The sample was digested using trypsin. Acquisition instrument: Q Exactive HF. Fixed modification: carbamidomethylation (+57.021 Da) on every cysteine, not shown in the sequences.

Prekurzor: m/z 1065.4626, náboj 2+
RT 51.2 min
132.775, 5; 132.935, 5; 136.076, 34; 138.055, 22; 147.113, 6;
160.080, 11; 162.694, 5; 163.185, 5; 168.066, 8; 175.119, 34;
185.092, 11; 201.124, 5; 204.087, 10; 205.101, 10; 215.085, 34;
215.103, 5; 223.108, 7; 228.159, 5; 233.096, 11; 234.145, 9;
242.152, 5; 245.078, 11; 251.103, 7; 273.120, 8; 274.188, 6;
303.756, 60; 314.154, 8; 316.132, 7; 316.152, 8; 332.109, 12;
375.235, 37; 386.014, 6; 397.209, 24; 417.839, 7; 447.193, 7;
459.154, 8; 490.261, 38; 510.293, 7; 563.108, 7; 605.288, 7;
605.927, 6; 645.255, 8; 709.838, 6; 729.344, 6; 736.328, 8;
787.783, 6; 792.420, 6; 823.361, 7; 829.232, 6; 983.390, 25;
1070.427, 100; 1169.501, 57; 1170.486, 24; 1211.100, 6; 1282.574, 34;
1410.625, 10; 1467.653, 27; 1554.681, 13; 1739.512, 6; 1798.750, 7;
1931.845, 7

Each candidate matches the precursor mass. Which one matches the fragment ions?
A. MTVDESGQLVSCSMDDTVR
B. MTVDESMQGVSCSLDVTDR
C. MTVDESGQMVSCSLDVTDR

Pick A, MTVDESGQLVSCSMDDTVR. Count of matched b and y ions: 17 for A, 8 for B and 10 for C.

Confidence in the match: secure
Explained peaks: 175.119 is y1, 201.124 is internal TV, 205.101 is a2, 215.085 is b2-H2O, 215.103 is internal VD, 233.096 is b2, 242.152 is internal QL, 245.078 is internal DE, 273.120 is internal SGQ, 274.188 is y2, 314.154 is b3-H2O, 316.152 is internal TVD, 332.109 is internal DES, 375.235 is y3, 447.193 is b4, 490.261 is y4, 605.288 is y5, 645.255 is b6-H2O, 736.328 is y6, 823.361 is y7, 983.390 is y8, 1070.427 is y9, 1169.501 is y10, 1282.574 is y11, 1410.625 is y12, 1467.653 is y13, 1554.681 is y14, 1798.750 is y16